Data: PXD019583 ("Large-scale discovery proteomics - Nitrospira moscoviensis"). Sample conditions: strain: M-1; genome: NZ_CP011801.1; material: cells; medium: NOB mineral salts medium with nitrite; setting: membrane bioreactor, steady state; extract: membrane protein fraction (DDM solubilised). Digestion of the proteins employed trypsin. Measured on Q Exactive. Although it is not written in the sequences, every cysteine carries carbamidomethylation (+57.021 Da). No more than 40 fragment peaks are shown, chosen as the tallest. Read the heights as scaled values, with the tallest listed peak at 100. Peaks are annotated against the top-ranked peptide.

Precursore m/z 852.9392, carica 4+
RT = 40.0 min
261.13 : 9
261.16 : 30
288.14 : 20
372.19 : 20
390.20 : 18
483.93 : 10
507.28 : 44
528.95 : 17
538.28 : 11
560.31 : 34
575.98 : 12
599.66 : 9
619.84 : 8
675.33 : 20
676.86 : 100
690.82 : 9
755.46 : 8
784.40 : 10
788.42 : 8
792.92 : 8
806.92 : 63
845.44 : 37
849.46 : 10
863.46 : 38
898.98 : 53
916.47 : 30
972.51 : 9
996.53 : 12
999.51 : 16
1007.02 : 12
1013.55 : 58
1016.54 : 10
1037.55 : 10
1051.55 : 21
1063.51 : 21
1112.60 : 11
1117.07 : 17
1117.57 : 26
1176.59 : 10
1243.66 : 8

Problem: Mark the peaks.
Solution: 261.16 [y2 +NK]; 390.20 [y3 +E]; 560.31 [y5 +GI]; 675.33 [y6 +D]; 788.42 [y7 +L]; 845.44 [y8 +G]; 916.47 [y9 +A]; 1063.51 [y10 +M[+15.9949]]; 1176.59 [y11 +L]; 1013.55 [b8]; 507.28 [b8^2]; 619.84 [b11^2 +PGA]; 676.86 [b12^2 +N]; 483.93 [b13^3 +P]; 806.92 [b14^2 +Y]; 538.28 [b14^3]; 863.46 [b15^2 +L]; 575.98 [b15^3]; 898.98 [b16^2 +A]; 599.66 [b16^3]; 972.51 [b17^2 +F]; 1051.55 [b19^2 +SA]; 1117.07 [b20^2 +M]; 372.19 [y3-H2O]; 999.51 [y10-CH4SO]; 1112.60 [y11-CH4SO]; 996.53 [b8-NH3]; 1007.02 [b18-H2O^2]; 261.13 [PY internal]; 1117.57 [b20^2 isotope]

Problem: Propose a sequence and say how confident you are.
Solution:
#1 RIEVRFPDPGANPYLAFSAMLM[+15.9949]AGLDGIENK 0.99